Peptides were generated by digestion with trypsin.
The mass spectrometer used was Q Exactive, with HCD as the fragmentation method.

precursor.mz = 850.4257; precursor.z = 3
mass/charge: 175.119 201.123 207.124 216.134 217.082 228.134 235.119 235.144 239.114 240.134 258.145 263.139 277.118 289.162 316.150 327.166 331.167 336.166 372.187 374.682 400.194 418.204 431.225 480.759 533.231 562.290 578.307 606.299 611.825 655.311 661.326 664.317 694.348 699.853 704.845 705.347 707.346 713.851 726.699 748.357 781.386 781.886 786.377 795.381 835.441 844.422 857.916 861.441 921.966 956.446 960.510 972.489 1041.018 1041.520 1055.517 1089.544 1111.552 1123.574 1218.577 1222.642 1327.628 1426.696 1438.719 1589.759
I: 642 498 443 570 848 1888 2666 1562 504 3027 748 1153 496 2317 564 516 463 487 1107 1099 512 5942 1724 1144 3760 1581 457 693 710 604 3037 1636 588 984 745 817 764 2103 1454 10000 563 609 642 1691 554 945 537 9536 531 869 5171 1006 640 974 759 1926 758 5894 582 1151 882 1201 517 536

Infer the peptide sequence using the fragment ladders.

Precursor m/z 850.4257 at 3+ works out to 2548.255 Da neutral mass.

y series, read from the C-terminus, beginning at water plus a proton (19.018):
y1 175.119: +156.101 = R
y ion 289.162: +114.043 = perhaps N, or G + G
y ion 418.204: +129.042 = E
y ion 533.231: +115.027 = D
y ion 661.326: +128.095 = K
y ion 748.357: +87.031 = S
y ion 861.441: +113.084 = L/I
y ion 960.510: +99.069 = V
y ion 1123.574: +163.064 = Y
y ion 1222.642: +99.068 = V
y ion 1438.719: +216.077 = perhaps D + T, or E + S (order unknown)
Gap from the last y ion to MH+: 1110.54 = an unassigned stretch

b series, read from the N-terminus, beginning at a proton (1.007):
b ion 258.145: +257.138 = perhaps E + K, or R + T (order unknown)
b ion 372.187: +114.042 = N
b ion 606.299: +234.112 = perhaps A + Y, or F + S, or H + P (order unknown)
b ion 707.346: +101.047 = T
b ion 835.441: +128.095 = K
b ion 1111.552: +276.111 = perhaps E + F (order unknown)
b ion 1327.628: +216.076 = perhaps D + T, or E + S (order unknown)
b ion 1426.696: +99.068 = V
b ion 1589.759: +163.063 = Y

Result: [257.138 Da]N[234.112 Da]TK[276.111 Da][216.076 Da]VYVLSKDE[114.043 Da]R, incomplete where a mass is shown. Mass does not tell L from I, so L stands for either.

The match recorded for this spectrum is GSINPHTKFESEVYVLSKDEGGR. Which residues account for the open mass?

257.138 Da is GSI, whose residues add up to 257.138.
234.112 Da is PH, whose residues add up to 234.112.
276.111 Da is FE, whose residues add up to 276.111.
216.076 Da is SE, whose residues add up to 216.075.
114.043 Da is GG, whose residues add up to 114.043.
Whole peptide: calculated 2548.256 Da, measured 2548.255.

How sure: 0.99
Fragment ions: 175.119 y(1)+ | 289.162 y(3)+ | 418.204 y(4)+ | 533.231 y(5)+ | 661.326 y(6)+ | 331.167 y(6)++ | 748.357 y(7)+ | 374.682 y(7)++ | 861.441 y(8)+ | 431.225 y(8)++ | 960.510 y(9)+ | 480.759 y(9)++ | 1123.574 y(10)+ | 562.290 y(10)++ | 1222.642 y(11)+ | 611.825 y(11)++ | 1438.719 y(13)+ | 857.916 y(15)++ | 921.966 y(16)++ | 972.489 y(17)++ | 1041.018 y(18)++ | 1089.544 y(19)++ | 258.145 b(3)+ | 372.187 b(4)+ | 606.299 b(6)+ | 707.346 b(7)+ | 835.441 b(8)+ | 1111.552 b(10)+ | 1327.628 b(12)+ | 664.317 b(12)++ | 1426.696 b(13)+ | 713.851 b(13)++ | 1589.759 b(14)+ | 795.381 b(14)++ | 400.194 y(4)-H2O+ | 240.134 b(3)-H2O+ | 655.311 b(12)-H2O++ | 704.845 b(13)-H2O++ | 786.377 b(14)-H2O++ | 578.307 a(6)+ | 844.422 parent-H2O+++ | 201.123 SI internal | 207.124 PH-CO internal | 216.134 SK internal | 217.082 ES internal | 228.134 IN internal | 235.119 PH internal | 235.144 VY-CO internal | 239.114 HT internal | 263.139 VY internal | 277.118 FE internal | 316.150 SEV internal | 336.166 PHT internal | 705.347 b(13)-H2O++ isotope | 1041.520 y(18)++ isotope